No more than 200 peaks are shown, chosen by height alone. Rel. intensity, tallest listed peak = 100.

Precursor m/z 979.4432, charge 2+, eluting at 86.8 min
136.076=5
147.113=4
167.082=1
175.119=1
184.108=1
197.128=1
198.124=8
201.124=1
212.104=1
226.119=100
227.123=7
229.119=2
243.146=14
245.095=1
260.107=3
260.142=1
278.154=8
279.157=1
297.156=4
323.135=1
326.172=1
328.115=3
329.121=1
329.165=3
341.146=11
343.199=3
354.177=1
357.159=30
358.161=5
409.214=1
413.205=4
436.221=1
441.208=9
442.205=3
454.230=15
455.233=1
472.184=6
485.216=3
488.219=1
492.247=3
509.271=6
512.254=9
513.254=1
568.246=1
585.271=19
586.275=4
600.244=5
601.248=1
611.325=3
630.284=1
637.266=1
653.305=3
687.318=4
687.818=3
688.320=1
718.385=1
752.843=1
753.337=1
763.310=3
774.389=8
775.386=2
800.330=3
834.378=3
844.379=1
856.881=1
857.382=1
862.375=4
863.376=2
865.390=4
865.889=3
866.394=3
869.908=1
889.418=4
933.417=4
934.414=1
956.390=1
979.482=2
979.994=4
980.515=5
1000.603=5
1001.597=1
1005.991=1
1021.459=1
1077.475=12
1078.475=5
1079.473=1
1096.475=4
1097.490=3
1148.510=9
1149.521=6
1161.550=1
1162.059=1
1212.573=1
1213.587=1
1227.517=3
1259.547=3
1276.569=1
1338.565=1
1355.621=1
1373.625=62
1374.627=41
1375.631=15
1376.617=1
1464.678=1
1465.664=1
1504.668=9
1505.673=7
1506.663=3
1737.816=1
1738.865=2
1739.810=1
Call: LDPQMPQAGMDYVAYMK, probability 99%
PTMs: none
Chemical formula: C86H132N20O26S3
Calculated mass: 1956.8784 Da
Error: -3.3 ppm
Cleavages seen: 13 of 16
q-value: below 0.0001
Source protein: DSBA oxidoreductase (Pden_0952, A1B0L9)
Residues: 50-66
Measured neutral mass: 1956.872 Da
Residues the ladder does not order: L1-D2, G9-M10, A14-Y15
Annotated peaks:
| m/z | ion |
|---|---|
| 147.113 | y1 |
| 278.154 | y2 |
| 512.254 | y4 |
| 611.325 | y5 |
| 774.389 | y6 |
| 889.418 | y7 |
| 1077.475 | y9 |
| 1148.510 | y10 |
| 1276.569 | y11 |
| 1373.625 | y12 |
| 687.318 | y12^2 |
| 1504.668 | y13 |
| 752.843 | y13^2 |
| 865.390 | y15^2 |
| 229.119 | b2 |
| 326.172 | b3 |
| 454.230 | b4 |
| 585.271 | b5 |
| 260.142 | y2-H2O |
| 1259.547 | y11-NH3 |
| 630.284 | y11-NH3^2 |
| 1355.621 | y12-H2O |
| 856.881 | y15-NH3^2 |
| 436.221 | b4-H2O |
| 568.246 | b5-NH3 |
| 201.124 | a2 |
| 198.124 | PQ-CO internal |
| 226.119 | PQ internal |
| 260.107 | QM internal |
| 297.156 | PQA internal |
| 341.146 | DPQ internal |
| 354.177 | PQAG internal |
| 357.159 | PQM internal |
| 472.184 | DPQM internal |
| 485.216 | QMPQ internal |
| 600.244 | PQAGMD internal |
| 653.305 | PQMPQA internal |
| 136.076 | imm(Y) |
| 227.123 | PQ internal+i |
| 279.157 | y2+i |
| 358.161 | PQM internal+i |
| 455.233 | b4+i |
| 513.254 | y4+i |
| 586.275 | b5+i |
| 601.248 | PQAGMD internal+i |
| 687.818 | y12^2+i |
| 688.320 | y12^2+2i |
| 775.386 | y6+i |
| 857.382 | y15-NH3^2+i |
| 865.889 | y15^2+i |
| 866.394 | y15^2+2i |
| 1078.475 | y9+i |
| 1079.473 | y9+2i |
| 1149.521 | y10+i |
| 1374.627 | y12+i |
| 1375.631 | y12+2i |
| 1505.673 | y13+i |

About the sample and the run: Species sampled: Paracoccus denitrificans PD1222. Recorded for this sample: strain: PD1222; material: cells; time: mid-exponential phase; extract: SDS lysate, tryptic peptides (SP3). The digest was prepared with trypsin. Run on Q Exactive.